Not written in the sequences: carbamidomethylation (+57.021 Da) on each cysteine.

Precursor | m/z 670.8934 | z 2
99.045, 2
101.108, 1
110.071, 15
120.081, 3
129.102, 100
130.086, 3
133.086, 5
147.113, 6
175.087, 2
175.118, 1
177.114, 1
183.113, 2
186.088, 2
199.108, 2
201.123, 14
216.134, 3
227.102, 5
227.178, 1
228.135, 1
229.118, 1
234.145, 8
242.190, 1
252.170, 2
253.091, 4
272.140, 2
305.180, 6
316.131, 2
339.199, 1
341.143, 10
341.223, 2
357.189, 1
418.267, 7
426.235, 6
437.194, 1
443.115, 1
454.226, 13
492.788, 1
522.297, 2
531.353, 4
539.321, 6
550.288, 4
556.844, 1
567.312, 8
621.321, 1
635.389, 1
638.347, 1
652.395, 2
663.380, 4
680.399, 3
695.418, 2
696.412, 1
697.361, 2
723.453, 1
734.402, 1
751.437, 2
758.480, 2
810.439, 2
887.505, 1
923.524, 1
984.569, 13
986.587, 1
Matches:
#1 DLKPENLLLASK | near certain, 99%
Elemental formula: C60H105N15O19 | Error: +0.8 ppm | Explained intensity: 62% | Bonds covered: 10 of 11 | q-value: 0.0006 | Order taken from the database: D1-L2
Peak assignments: 147.113 [y1], 234.145 [y2], 305.180 [y3], 418.267 [y4], 531.353 [y5], 758.480 [y7], 887.505 [y8], 984.569 [y9], 492.788 [y9(2+)], 556.844 [y10(2+)], 229.118 [b2], 697.361 [b6], 810.439 [b7], 923.524 [b8], 129.102 [y1-H2O], 130.086 [y1-NH3], 216.134 [y2-H2O], 339.199 [b3-H2O], 201.123 [a2], 567.312 [int PENLL], 680.399 [int PENLLL], 101.108 [Imm-K]

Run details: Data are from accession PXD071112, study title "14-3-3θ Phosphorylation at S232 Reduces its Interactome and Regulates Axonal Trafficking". The sample comes from Mus musculus. Conditions of this sample: material: cerebral cortex; genotype: 14-3-3θ S232A knock-in; sex: female; time: 3 months of age; extract: anti-14-3-3θ immunoprecipitation. Enzyme used for proteolysis: trypsin. Data were collected with HCD fragmentation on LTQ Orbitrap Velos.